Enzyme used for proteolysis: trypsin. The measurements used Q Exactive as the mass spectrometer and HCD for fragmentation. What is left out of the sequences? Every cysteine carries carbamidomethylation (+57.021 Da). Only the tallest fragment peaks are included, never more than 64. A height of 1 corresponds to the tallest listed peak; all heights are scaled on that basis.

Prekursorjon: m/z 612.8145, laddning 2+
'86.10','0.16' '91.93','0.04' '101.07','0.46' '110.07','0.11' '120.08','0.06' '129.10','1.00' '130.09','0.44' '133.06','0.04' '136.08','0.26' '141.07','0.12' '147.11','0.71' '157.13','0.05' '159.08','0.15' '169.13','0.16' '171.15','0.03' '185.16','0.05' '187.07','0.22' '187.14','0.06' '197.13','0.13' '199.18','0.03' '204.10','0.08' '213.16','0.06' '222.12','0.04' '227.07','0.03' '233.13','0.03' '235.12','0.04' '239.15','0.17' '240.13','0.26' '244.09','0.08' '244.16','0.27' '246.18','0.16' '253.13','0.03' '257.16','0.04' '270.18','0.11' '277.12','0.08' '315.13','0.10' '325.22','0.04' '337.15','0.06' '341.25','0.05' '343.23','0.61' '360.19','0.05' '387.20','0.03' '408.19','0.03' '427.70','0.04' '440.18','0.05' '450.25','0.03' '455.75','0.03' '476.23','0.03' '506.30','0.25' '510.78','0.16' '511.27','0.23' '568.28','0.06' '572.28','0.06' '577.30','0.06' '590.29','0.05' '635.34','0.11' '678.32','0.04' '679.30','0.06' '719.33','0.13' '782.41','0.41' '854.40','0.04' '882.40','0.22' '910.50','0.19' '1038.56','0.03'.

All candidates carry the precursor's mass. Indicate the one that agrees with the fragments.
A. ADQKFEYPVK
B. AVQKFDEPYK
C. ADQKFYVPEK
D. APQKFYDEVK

A

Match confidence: 99%
What each peak is: imm Q (101.07), imm F (120.08), y1-H2O (129.10), y1-NH3 (130.09), imm Y (136.08), y1 (147.11), a2 (159.08), internal-PV-CO (169.13), b2 (187.07), internal-PV (197.13), internal-DQ (244.09), y2 (246.18), internal-QK (257.16), internal-FE (277.12), b3 (315.13), y3-H2O (325.22), y3 (343.23), internal-YPV (360.19), internal-FEY (440.18), y7++ (455.75), y4 (506.30), y8-H2O++ (510.78), y8-NH3++ (511.27), internal-KFEY (568.28), b5-H2O (572.28), y9++ (577.30), b5 (590.29), y5 (635.34), b6 (719.33), y6 (782.41), a7 (854.40), b7 (882.40), y7 (910.50), y8 (1038.56)